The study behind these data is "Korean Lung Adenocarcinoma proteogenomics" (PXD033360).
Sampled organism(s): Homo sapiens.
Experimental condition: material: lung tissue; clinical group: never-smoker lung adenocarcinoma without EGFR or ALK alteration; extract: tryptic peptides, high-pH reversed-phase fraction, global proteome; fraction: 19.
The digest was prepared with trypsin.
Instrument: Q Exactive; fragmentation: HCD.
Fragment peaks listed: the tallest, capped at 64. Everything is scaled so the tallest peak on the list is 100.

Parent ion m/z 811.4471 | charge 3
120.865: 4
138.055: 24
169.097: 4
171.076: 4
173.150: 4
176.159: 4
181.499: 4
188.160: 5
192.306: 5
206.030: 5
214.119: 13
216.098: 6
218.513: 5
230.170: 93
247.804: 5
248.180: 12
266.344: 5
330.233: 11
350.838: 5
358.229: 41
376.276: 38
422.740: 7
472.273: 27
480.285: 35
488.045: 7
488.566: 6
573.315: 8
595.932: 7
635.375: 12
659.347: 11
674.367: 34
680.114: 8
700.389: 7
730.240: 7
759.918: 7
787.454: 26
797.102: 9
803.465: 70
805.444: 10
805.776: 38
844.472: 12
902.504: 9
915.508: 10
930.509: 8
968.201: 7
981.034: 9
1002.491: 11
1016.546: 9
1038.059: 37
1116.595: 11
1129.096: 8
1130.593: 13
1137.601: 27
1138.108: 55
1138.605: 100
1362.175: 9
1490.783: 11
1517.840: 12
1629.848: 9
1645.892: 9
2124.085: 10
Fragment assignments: internal-PA = 169.10, internal-NT = 216.10, tag ion = 230.17, a1 = 330.23, b1 = 358.23, y1 = 376.28, b2 = 472.27, y6++ = 480.29, b3 = 573.32, y3 = 635.38, b4 = 674.37, y10-NH3++ = 700.39, b5 = 787.45, y5 = 803.47, precursor-H2O+++ = 805.44, precursor-NH3+++ = 805.78, b6 = 844.47, b7 = 915.51, y15++ = 930.51, y16++ = 981.03, b8 = 1016.55, y17++ = 1038.06, y11 = 1517.84, y13 = 1645.89
Peptide call: (+229.16)-QNTTLGATQLSERPAC(+57.02)VK(+229.16) (0.99)
Chemical formula: C97[13C]8H180N28[15N]2O33S | Calculated monoisotopic mass: 2431.3259 Da | Mass error: -2.6 ppm | Share of listed intensity explained: 56% | Bond coverage: 12 of 17 | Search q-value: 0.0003 | From protein: Phosphatidylinositol 4-kinase alpha (PI4KA, P42356) | Species: Homo sapiens | Neutral mass: 2431.319 Da | Residues whose order the peaks leave open: Q9-E12, P14-A15, C16-V17